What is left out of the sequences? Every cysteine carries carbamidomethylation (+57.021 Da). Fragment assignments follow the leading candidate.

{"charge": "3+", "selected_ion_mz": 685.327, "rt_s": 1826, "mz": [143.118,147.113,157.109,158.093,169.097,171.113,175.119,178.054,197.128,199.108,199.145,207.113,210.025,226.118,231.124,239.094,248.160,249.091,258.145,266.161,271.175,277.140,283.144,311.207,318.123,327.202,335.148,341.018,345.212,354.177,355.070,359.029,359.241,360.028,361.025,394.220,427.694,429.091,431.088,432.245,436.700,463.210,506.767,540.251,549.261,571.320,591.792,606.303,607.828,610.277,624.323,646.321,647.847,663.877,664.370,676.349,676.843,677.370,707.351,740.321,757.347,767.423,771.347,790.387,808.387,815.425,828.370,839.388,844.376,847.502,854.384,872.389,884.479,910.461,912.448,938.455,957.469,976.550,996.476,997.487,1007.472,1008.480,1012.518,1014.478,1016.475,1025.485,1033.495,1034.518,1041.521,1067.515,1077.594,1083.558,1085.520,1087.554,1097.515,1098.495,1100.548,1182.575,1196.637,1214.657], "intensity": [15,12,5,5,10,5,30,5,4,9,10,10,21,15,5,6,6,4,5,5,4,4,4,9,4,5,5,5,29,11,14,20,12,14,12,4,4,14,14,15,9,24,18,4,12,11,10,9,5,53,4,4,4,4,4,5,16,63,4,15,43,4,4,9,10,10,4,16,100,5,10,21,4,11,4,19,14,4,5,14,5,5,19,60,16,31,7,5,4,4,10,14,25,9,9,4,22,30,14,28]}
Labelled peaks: y1+ (175.119), y2+ (335.148), y3+ (463.210), y4+ (610.277), y5+ (757.347), y6+ (844.376), y7+ (957.469), y8+ (1014.478), y9+ (1085.520), y10+ (1182.575), y10++ (591.792), b2+ (266.161), b3+ (394.220), b6+ (771.347), b7+ (872.389), b7++ (436.700), b10+ (1097.515), b10++ (549.261), y1-H2O+ (157.109), y1-NH3+ (158.093), y2-NH3+ (318.123), y5-NH3+ (740.321), y8-H2O+ (996.476), y9-H2O+ (1067.515), b5-H2O+ (606.303), b6-CH4SO+ (707.351), b7-H2O+ (854.384), b7-H2O++ (427.694), b10-H2O++ (540.251), int PAG (226.118), int GLS (258.145)
Peptide call: KHQETM(+15.99)TPAGLSFFQCR
ID confidence: 0.99
Mods: oxidation on M6; Theoretical neutral mass: 2052.9510 Da; Explained intensity: 42%; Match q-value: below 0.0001; Species: Homo sapiens; Neutral mass: 2052.959 Da; Residues whose order the peaks leave open: K1-H2, E4-M6

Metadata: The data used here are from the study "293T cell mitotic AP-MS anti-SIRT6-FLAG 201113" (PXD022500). Sampled organism(s): Homo sapiens. Experimental condition: strain: HEK293T; material: cells; treatment: paclitaxel (mitotic arrest); time: mitosis; medium: DMEM with 10% fetal bovine serum; extract: anti-FLAG immunoprecipitation, in-gel digest. Cleavage enzyme: trypsin. Instrument = Q Exactive HF; fragmentation = HCD.